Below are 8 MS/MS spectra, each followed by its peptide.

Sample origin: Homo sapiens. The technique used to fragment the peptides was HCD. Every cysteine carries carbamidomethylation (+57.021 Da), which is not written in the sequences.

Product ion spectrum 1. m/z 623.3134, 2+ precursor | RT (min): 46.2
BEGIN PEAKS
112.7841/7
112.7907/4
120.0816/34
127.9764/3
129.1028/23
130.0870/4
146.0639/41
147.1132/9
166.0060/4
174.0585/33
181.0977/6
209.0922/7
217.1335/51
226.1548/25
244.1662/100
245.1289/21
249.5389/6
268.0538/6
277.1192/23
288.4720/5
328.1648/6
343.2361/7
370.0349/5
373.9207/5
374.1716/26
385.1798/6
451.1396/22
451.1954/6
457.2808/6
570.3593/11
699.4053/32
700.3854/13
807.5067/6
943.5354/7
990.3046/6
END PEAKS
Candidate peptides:
* (ac)-MEPFEINVPK (prob. 99%)
Stretches of unproven order: P3-F4
Fragment annotation:
mz,ion
120.0816,immonium F
129.1028,y1-H2O
130.0870,y1-NH3
146.0639,a1
147.1132,y1
174.0585,b1
217.1335,int. PF-CO
226.1548,y2-H2O
244.1662,y2
245.1289,int. PF
277.1192,int. FE
343.2361,y3
374.1716,int. EPF
457.2808,y4
570.3593,y5
699.4053,y6
943.5354,y8

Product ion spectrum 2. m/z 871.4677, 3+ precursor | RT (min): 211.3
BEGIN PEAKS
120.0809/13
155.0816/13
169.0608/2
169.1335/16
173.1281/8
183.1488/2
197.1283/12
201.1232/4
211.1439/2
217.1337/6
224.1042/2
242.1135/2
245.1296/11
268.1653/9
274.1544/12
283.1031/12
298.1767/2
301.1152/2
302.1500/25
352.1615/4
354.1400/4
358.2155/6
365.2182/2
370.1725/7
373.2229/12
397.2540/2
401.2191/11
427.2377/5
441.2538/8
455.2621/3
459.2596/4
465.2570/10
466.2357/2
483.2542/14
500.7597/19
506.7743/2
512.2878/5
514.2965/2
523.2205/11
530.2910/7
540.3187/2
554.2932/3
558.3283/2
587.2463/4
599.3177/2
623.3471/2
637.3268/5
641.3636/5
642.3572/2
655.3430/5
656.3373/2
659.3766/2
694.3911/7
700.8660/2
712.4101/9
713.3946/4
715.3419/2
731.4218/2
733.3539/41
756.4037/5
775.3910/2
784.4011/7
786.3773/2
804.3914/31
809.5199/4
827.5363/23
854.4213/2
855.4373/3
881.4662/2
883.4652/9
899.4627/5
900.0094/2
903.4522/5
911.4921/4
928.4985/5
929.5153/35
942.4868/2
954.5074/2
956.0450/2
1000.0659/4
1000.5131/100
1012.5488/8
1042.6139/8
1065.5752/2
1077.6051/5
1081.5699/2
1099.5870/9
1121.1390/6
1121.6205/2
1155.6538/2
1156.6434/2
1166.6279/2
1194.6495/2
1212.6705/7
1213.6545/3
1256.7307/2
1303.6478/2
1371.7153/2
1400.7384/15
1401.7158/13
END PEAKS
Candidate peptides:
* SLPFLTAPGSQLPGFVPVAPICTDK (prob. 98%)
Stretches of unproven order: S1-L2, F4-L5, A7-Q11, P13-V16, P20-I21, C22-K25
Fragment annotation:
mz,ion
120.0809,immonium F
155.0816,int. PG
169.1335,int. VP-CO
173.1281,a2
183.1488,int. LP-CO
197.1283,int. VP
201.1232,b2
211.1439,int. LP
217.1337,int. PF-CO
224.1042,int. PGS-H2O
242.1135,int. PGS
245.1296,int. PF
268.1653,int. LPG
298.1767,b3
302.1500,int. PGF
358.2155,int. LPF
365.2182,int. PVAP
370.1725,int. PGSQ
401.2191,int. PGFV
427.2377,b4-H2O
459.2596,int. PFLT
483.2542,int. PGSQL
500.7597,y9++
523.2205,y4
540.3187,b5-H2O
558.3283,b5
587.2463,int. PICTD
641.3636,b6-H2O
659.3766,b6
700.8660,y13++
715.3419,y6-H2O
733.3539,y6
786.3773,y7-H2O
804.3914,y7
903.4522,y8
1000.5131,y9
1081.5699,b11-H2O
1099.5870,b11
1194.6495,b12-H2O
1212.6705,b12

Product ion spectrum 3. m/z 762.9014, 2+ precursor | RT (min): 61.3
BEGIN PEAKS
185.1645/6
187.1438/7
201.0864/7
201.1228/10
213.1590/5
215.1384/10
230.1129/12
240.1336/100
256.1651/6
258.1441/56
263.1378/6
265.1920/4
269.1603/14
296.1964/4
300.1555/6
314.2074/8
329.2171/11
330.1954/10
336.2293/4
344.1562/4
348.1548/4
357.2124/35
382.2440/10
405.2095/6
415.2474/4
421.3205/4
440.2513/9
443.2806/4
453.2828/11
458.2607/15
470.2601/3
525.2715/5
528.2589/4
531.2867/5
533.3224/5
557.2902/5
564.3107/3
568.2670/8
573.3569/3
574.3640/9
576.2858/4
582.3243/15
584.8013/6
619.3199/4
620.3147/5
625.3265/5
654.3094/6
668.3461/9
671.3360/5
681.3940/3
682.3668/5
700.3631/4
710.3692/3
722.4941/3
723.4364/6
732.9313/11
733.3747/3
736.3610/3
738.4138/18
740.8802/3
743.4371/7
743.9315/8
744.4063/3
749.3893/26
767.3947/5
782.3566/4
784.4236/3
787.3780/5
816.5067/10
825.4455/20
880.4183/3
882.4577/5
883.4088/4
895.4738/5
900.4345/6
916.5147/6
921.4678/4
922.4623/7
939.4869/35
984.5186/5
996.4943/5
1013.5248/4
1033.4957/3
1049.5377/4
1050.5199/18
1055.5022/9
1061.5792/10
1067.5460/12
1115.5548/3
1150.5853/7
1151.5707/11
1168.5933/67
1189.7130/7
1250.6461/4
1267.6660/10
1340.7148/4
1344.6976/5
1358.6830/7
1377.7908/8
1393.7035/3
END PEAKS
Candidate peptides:
* (carb)-TLVTQNSGVEALIH (prob. 99%)
Stretches of unproven order: T1-L2, I13-H14
Fragment annotation:
mz,ion
185.1645,int. LV-CO
201.0864,int. EA
201.1228,int. VT
213.1590,int. LV
230.1129,int. TQ
240.1336,b2-H2O
258.1441,b2
269.1603,y2
296.1964,int. LVT-H2O
300.1555,int. VEA
314.2074,int. LVT
329.2171,a3
344.1562,int. TQN
357.2124,b3
382.2440,y3
440.2513,b4-H2O
453.2828,y4
458.2607,b4
525.2715,y10-H2O++
564.3107,y5-H2O
576.2858,y11-NH3++
582.3243,y5
584.8013,y11++
625.3265,y12-H2O++
681.3940,y6
682.3668,y13-NH3++
700.3631,b6
738.4138,y7
825.4455,y8
922.4623,y9-NH3
939.4869,y9
1049.5377,y10-H2O
1050.5199,y10-NH3
1055.5022,b10-NH3
1067.5460,y10
1150.5853,y11-H2O
1151.5707,y11-NH3
1168.5933,y11
1250.6461,y12-NH3
1267.6660,y12

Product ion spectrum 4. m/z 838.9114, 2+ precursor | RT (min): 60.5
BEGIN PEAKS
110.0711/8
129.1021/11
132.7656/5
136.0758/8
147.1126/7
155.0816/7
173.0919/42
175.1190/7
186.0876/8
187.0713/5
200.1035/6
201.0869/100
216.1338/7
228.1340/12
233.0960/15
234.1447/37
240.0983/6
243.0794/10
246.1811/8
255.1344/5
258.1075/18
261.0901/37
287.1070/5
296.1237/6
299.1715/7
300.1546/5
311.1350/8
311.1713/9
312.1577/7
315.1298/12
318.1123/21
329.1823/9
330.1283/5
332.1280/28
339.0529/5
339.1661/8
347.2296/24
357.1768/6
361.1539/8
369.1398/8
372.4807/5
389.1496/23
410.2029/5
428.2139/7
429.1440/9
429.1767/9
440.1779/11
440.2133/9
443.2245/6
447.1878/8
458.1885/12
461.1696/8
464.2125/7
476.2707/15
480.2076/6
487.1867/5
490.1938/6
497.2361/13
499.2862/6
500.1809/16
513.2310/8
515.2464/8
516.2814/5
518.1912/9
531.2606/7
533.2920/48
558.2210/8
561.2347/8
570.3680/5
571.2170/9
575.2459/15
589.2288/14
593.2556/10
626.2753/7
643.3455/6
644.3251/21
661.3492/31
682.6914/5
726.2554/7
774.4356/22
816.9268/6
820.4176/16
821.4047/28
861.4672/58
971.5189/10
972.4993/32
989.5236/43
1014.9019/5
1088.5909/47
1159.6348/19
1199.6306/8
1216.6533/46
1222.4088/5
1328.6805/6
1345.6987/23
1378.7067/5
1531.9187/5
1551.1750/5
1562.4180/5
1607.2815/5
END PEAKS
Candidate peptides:
* AEMEGAVQSIQGELSK (prob. 99%)
Stretches of unproven order: A1-E2
Fragment annotation:
mz,ion
129.1021,y1-H2O
147.1126,y1
173.0919,a2
186.0876,int. QG
187.0713,int. EG
201.0869,b2
216.1338,y2-H2O
228.1340,int. VQ
233.0960,int. EM-CO
234.1447,y2
240.0983,int. EGA-H2O
243.0794,int. EM-H2O
258.1075,int. EGA
261.0901,int. EM
299.1715,int. AVQ
300.1546,int. GEL
311.1713,int. QSI-H2O
315.1298,int. QGE
318.1123,int. MEG
329.1823,int. QSI
332.1280,b3
347.2296,y3
357.1768,int. EGAV
389.1496,int. MEGA
428.2139,int. IQGE
461.1696,b4
476.2707,y4
490.1938,a5
500.1809,b5-H2O
518.1912,b5
533.2920,y5
561.2347,a6
571.2170,b6-H2O
589.2288,b6
643.3455,y6-H2O
644.3251,y6-NH3
661.3492,y6
774.4356,y7
861.4672,y8
971.5189,y9-H2O
972.4993,y9-NH3
989.5236,y9
1088.5909,y10
1159.6348,y11
1199.6306,y12-NH3
1216.6533,y12
1328.6805,y13-NH3
1345.6987,y13

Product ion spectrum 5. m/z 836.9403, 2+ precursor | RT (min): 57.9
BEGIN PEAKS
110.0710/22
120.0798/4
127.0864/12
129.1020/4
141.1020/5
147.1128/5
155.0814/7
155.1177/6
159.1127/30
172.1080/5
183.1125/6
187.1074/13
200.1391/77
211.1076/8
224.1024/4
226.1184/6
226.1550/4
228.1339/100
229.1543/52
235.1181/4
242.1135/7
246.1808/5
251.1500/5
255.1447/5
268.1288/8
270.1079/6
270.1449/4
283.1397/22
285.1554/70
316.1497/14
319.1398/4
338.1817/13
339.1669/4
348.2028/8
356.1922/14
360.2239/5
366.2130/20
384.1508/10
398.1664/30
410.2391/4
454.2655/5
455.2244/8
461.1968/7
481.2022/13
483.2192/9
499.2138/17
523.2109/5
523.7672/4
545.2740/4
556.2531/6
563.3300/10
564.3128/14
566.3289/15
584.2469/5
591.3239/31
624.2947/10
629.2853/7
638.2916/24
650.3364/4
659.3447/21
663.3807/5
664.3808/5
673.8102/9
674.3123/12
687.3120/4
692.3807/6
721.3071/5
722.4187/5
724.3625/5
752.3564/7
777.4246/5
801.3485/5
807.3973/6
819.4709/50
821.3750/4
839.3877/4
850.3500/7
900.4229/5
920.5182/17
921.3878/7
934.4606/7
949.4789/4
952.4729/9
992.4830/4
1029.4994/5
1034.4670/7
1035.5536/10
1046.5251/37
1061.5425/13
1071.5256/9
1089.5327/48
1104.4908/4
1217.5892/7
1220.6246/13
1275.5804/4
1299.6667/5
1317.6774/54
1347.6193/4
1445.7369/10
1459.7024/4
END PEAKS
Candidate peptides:
* NIGAPGQDTPGVSLHPL (prob. 99%)
Stretches of unproven order: N1-I2, G6-Q7, G11-V12, S13-L14, P16-L17
Fragment annotation:
mz,ion
110.0710,immonium H
127.0864,int. PG-CO
155.0814,int. PG
159.1127,int. VS-CO
187.1074,int. VS
200.1391,a2
211.1076,b2-NH3
226.1184,int. GAP
228.1339,b2
229.1543,y2
235.1181,int. HP
251.1500,int. LH
268.1288,b3-NH3
283.1397,int. PGQ
285.1554,b3
338.1817,b4-H2O
339.1669,b4-NH3
348.2028,y3-H2O
356.1922,b4
366.2130,y3
398.1664,int. PGQD
410.2391,y8++
454.2655,int. PGVSL
499.2138,int. PGQDT
566.3289,y5
591.3239,int. PGVSLH
650.3364,y13-H2O++
659.3447,y13++
722.4187,y7
819.4709,y8
920.5182,y9
1035.5536,y10
1089.5327,b12-H2O
1220.6246,y12
1299.6667,y13-H2O
1317.6774,y13
1445.7369,y15

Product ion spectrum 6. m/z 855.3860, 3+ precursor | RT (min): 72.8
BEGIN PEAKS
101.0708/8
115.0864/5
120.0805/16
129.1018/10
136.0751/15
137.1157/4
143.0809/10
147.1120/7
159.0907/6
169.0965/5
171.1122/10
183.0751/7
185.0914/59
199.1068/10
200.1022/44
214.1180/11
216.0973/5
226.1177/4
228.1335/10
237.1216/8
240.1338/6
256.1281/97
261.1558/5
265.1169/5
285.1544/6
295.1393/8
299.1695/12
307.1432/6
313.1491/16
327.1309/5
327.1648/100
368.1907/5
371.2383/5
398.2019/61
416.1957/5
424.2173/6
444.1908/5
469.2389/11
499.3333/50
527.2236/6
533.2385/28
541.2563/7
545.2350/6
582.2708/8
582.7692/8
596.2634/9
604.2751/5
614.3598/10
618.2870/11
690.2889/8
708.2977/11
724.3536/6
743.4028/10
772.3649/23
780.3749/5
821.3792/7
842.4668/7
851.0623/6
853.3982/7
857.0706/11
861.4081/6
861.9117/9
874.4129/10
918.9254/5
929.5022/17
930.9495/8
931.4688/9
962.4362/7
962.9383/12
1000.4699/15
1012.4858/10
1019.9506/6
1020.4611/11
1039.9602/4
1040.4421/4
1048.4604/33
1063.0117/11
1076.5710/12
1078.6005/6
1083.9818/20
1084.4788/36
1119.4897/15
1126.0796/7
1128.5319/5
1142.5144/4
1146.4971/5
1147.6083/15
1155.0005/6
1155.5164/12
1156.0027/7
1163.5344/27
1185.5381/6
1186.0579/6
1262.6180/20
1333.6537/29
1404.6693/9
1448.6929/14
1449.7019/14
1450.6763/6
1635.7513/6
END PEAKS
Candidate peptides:
* (ac)-AAAAAAGDSDSWDADAFSVEDPVRK (prob. 99%)
Stretches of unproven order: A1-A2, S11-W12, D13-D15, P22-R24
Fragment annotation:
mz,ion
115.0864,int. AA-CO
120.0805,immonium F
129.1018,y1-H2O
143.0809,int. AA
147.1120,y1
159.0907,immonium W
185.0914,b2
200.1022,int. AAG
214.1180,int. AAA
228.1335,a3
256.1281,b3
285.1544,int. AAAA
299.1695,y5-NH3++
327.1648,b4
398.2019,b5
469.2389,b6
499.3333,y4
614.3598,y5
743.4028,y6
842.4668,y7
861.4081,y15++
861.9117,y15++ 13C
918.9254,y16++
929.5022,y8
962.4362,y17++
962.9383,y17++ 13C
1019.9506,y18++
1020.4611,y18++ 13C
1048.4604,y19++
1076.5710,y9
1083.9818,y20++
1084.4788,y20++ 13C
1119.4897,y21++
1146.4971,y22-NH3++
1147.6083,y10
1448.6929,y13
1449.7019,y13 13C

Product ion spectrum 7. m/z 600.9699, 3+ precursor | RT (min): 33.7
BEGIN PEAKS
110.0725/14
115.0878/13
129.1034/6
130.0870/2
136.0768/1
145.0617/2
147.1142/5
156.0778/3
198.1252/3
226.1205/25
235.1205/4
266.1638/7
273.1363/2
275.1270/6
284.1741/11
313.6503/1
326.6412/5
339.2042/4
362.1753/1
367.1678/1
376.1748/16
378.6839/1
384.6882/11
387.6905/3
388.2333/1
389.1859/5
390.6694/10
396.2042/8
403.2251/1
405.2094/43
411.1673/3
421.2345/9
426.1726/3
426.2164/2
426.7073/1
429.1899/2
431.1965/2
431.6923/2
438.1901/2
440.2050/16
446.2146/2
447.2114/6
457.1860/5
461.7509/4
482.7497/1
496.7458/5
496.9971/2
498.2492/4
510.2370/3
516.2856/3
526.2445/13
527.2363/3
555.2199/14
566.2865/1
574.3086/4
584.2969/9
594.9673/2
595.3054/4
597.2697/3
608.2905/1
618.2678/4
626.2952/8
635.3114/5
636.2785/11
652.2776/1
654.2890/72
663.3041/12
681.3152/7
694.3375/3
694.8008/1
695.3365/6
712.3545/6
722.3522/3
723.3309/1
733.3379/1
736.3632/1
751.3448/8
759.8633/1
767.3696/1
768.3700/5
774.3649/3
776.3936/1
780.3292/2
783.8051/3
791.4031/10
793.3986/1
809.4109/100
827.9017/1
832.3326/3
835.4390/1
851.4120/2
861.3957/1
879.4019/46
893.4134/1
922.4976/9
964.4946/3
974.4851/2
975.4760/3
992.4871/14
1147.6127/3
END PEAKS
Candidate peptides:
* GSGSHEVPQLPQYHHK (prob. 99%)
Stretches of unproven order: G1-S2, G3-H5
Fragment annotation:
mz,ion
110.0725,immonium H
129.1034,y1-H2O
130.0870,y1-NH3
136.0768,immonium Y
145.0617,b2
147.1142,y1
198.1252,int. PQ-CO
226.1205,int. PQ
266.1638,y2-H2O
275.1270,int. HH
284.1741,y2
339.2042,int. PQL
367.1678,b8-H2O++
376.1748,b8++
389.1859,int. PQY
403.2251,y3-H2O
405.2094,y6++
411.1673,int. GSHE
421.2345,y3
426.1726,b5
429.1899,int. QYH
431.1965,b9-H2O++
431.6923,b9-NH3++
438.1901,int. YHH
440.2050,b9++
461.7509,y7++
496.7458,b10++
526.2445,int. PQYH
555.2199,b6
566.2865,y4-H2O
574.3086,y9++
584.2969,y4
594.9673,prec-H2O+++
626.2952,a7
636.2785,b7-H2O
654.2890,b7
663.3041,int. PQYHH
695.3365,y5-NH3
712.3545,y5
733.3379,b8-H2O
751.3448,b8
791.4031,y13-H2O++
809.4109,y6
827.9017,b15++
851.4120,a9
861.3957,b9-H2O
879.4019,b9
922.4976,y7
964.4946,a10
974.4851,b10-H2O
992.4871,b10
1147.6127,y9

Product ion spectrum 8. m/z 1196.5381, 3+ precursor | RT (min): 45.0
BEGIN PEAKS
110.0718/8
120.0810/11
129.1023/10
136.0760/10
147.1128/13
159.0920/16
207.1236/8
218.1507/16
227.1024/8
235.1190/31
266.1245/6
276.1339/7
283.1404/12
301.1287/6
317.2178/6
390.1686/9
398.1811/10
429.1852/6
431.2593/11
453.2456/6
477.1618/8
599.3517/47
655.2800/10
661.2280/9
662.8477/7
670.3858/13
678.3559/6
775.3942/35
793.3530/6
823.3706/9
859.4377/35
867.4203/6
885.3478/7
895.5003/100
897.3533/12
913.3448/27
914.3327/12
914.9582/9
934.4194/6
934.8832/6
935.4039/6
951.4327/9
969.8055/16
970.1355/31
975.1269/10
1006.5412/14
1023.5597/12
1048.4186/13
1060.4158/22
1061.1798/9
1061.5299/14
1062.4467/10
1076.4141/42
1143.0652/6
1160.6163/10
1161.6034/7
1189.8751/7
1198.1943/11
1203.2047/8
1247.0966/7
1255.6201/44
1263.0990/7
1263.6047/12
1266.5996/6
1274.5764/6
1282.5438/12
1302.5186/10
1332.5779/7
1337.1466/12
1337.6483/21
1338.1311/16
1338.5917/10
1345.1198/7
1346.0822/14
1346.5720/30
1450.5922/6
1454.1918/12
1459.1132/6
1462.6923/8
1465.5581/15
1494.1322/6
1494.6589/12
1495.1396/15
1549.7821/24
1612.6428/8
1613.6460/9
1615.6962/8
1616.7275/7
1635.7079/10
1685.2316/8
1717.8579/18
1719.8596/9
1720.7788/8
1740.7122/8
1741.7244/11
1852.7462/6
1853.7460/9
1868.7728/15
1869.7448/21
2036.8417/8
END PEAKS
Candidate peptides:
* QYDSWPHYPEYFQQPAPEYHQPQAPANVAK with an M+1 precursor (prob. 90%)
Stretches of unproven order: Q1-W5, P6-H7, P9-F12, P15-A16, P17-Y19, P22-Q23, P25-A26
Fragment annotation:
mz,ion
110.0718,immonium H
120.0810,immonium F
129.1023,y1-H2O
136.0760,immonium Y
147.1128,y1
159.0920,immonium W
207.1236,int. PH-CO
218.1507,y2
227.1024,int. PE
235.1190,int. PH
266.1245,int. HQ
276.1339,int. FQ
283.1404,int. PAN
301.1287,int. HY
317.2178,y3
390.1686,int. YPE
398.1811,int. PHY
429.1852,int. YHQ
431.2593,y4
453.2456,int. PANVA
477.1618,b4-NH3
599.3517,y6
655.2800,int. PEYHQ
670.3858,y7
775.3942,y14++
793.3530,int. PEYFQQ
859.4377,y16++
895.5003,y9
897.3533,b7-NH3
914.9582,y17-NH3++
935.4039,b14++
1006.5412,y10-NH3
1023.5597,y10
1060.4158,b8-NH3
1160.6163,y11
1247.0966,y22-NH3++
1255.6201,y22++
1282.5438,b20++
1337.1466,y23++
1337.6483,y23++ 13C
1346.5720,b21++
1454.1918,y25++
1459.1132,b23++
1494.6589,b24++
1549.7821,y14
1613.6460,b12
1635.7079,b27++
1685.2316,b28++
1717.8579,y16
1720.7788,b29++
1741.7244,b13
1852.7462,b14-NH3
1853.7460,b14-NH3 13C